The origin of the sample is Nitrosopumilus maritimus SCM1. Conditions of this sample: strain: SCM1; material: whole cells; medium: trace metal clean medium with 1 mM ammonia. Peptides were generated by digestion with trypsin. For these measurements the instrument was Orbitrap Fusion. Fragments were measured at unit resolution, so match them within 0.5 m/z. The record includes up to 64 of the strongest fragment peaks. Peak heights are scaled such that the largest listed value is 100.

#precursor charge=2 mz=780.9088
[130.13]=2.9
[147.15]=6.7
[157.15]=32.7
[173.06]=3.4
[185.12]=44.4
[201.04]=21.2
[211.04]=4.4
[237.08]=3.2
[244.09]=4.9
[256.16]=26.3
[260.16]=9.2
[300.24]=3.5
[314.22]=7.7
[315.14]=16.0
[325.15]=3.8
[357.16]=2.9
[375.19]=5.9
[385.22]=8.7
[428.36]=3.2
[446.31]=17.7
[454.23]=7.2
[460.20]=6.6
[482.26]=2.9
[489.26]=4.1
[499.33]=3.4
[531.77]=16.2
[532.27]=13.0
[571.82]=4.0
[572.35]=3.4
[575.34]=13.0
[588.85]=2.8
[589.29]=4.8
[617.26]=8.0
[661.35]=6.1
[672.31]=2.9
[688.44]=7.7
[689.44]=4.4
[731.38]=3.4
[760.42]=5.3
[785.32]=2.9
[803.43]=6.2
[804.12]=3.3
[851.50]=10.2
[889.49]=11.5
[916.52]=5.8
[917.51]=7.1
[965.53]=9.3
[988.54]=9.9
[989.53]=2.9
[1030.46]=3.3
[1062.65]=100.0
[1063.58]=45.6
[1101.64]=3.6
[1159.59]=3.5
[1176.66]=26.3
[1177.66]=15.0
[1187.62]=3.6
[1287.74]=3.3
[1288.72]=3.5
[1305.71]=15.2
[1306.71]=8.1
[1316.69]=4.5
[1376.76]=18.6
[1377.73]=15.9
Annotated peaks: [(147.15, "y1"), (260.16, "y2"), (446.31, "y3"), (575.34, "y4"), (688.44, "y5"), (851.50, "y6"), (965.53, "y7"), (1062.65, "y8"), (531.77, "y8(2+)"), (1176.66, "y9"), (588.85, "y9(2+)"), (1305.71, "y10"), (1376.76, "y11"), (185.12, "b2"), (256.16, "b3"), (385.22, "b4"), (499.33, "b5"), (130.13, "y1-NH3"), (428.36, "y3-H2O"), (1159.59, "y9-NH3"), (1287.74, "y10-H2O"), (1288.72, "y10-NH3"), (482.26, "b5-NH3"), (157.15, "a2"), (357.16, "a4"), (689.44, "y5 iso1"), (1063.58, "y8 iso1"), (1177.66, "y9 iso1"), (1306.71, "y10 iso1"), (1377.73, "y11 iso1")]
Likeliest peptide: ALAENPNYLEWLK, probability 99%
Modifications: none
Calculated monoisotopic mass: 1559.7984 Da
Precursor error: +3.0 ppm
Share of listed intensity explained: 70%
Neutral mass: 1559.803 Da
Stretches of unproven order: A1-L2